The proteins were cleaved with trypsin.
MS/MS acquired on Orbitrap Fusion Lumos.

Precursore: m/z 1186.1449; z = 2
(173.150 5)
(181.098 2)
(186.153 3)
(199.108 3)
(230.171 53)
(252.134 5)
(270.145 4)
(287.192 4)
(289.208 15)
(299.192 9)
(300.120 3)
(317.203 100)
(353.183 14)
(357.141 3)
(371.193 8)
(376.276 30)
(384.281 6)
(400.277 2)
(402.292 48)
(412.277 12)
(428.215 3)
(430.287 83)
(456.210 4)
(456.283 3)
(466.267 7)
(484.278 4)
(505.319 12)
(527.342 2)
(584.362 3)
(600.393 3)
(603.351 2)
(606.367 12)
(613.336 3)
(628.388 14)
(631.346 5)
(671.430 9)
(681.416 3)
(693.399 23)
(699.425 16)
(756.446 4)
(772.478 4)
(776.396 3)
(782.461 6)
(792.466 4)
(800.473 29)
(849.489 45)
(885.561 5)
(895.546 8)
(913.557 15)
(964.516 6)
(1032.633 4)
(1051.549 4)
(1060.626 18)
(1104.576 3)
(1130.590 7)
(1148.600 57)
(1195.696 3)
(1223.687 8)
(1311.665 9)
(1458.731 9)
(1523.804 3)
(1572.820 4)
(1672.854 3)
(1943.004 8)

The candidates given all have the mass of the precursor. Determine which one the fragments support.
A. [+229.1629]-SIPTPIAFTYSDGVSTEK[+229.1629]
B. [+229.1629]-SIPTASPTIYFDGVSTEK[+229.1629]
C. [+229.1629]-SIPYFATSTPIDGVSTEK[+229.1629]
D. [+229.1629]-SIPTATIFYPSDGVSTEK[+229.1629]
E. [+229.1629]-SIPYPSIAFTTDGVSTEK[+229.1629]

Final answer: D, [+229.1629]-SIPTATIFYPSDGVSTEK[+229.1629]. Ion matches (b and y): 12 for A, 13 for B, 10 for C, 21 for D and 10 for E.

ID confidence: very strong, 99%
Ion assignments: internal-PT-H2O at 181.10, internal-PT at 199.11, tag ion at 230.17, internal-PTA-H2O at 252.13, internal-PTA at 270.15, a1 at 289.21, internal-PSD at 300.12, b1 at 317.20, internal-PSDG at 357.14, internal-PTAT at 371.19, y1 at 376.28, a2 at 402.29, b2-H2O at 412.28, b2 at 430.29, internal-PSDGV at 456.21, internal-PTATI at 484.28, y2 at 505.32, b3 at 527.34, a4 at 600.39, y3 at 606.37, b4 at 628.39, internal-PTATIF at 631.35, a5 at 671.43, b5-H2O at 681.42, y4 at 693.40, b5 at 699.43, a6 at 772.48, b6-H2O at 782.46, y5 at 792.47, b6 at 800.47, y6 at 849.49, a7 at 885.56, b7-H2O at 895.55, b7 at 913.56, y7 at 964.52, a8 at 1032.63, y8 at 1051.55, b8 at 1060.63, y9-H2O at 1130.59, y9 at 1148.60, a9 at 1195.70, b9 at 1223.69, y10 at 1311.67, y11 at 1458.73, y13 at 1672.85